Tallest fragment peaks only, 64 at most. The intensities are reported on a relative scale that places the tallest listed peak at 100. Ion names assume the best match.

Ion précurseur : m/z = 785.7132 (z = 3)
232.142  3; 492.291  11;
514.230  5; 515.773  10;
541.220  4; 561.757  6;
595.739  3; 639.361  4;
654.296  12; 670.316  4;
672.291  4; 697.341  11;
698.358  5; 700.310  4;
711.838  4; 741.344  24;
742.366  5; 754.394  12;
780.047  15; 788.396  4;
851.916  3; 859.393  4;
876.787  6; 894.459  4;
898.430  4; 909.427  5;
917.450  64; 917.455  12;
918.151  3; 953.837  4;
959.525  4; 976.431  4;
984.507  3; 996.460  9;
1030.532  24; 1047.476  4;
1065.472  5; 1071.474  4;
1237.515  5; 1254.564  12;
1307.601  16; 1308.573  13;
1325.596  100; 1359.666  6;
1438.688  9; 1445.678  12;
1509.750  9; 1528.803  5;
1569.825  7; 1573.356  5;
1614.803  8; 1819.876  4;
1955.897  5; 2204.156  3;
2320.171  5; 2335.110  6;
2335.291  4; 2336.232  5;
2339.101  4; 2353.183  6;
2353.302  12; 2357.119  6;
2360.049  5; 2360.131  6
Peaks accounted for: y2 = 232.142, y4 = 492.291, y5 = 639.361, y6 = 754.394, y7 = 917.450, y8 = 1030.532, y8++ = 515.773, y12 = 1359.666, y15 = 1614.803, b5 = 541.220, b7 = 741.344, b9 = 909.427, b10 = 996.460, b13 = 1254.564, b14 = 1325.596, b15 = 1438.688, b11-H2O = 1065.472, b13-NH3 = 1237.515, b14-H2O = 1307.601, b14-NH3 = 1308.573, precursor-NH3+++ = 780.047
Best match: APQDELSPASSGNAIYDFFIGR (very high, 99%)
Modified residues: none
Molecular formula: C105H155N27O35
Monoisotopic mass: 2354.1179 Da
Precursor mass error: -0.1 ppm
Bond coverage: 11 of 21
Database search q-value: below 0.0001
Organism: Bos taurus
Neutral mass: 2354.118 Da
Residues the ladder does not order: A1-E5, L6-S7, P8-A9, S11-N13, F19-I20, G21-R22

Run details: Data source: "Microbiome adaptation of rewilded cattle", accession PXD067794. Derived from Bos taurus. Digestion protease: trypsin. Analysis was carried out on timsTOF Pro.